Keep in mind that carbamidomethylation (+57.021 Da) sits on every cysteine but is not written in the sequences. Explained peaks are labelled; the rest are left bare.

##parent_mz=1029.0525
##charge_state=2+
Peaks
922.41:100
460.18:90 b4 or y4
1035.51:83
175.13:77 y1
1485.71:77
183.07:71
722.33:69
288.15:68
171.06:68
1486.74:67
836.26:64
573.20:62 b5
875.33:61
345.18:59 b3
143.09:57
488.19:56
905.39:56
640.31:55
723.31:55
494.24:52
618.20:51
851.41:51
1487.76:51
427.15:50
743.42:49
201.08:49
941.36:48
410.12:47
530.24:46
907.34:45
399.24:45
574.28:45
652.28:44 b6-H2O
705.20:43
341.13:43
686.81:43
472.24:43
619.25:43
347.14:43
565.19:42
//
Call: KESDIPIIMLTALGDVADR, probability 0.60

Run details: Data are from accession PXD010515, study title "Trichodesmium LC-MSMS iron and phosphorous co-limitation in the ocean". This sample is of Trichodesmium erythraeum IMS101 origin. Experimental condition: strain: IMS101. The enzyme used for digestion was trypsin. Instrument used: Orbitrap Fusion. Fragment tolerance: 0.5 m/z.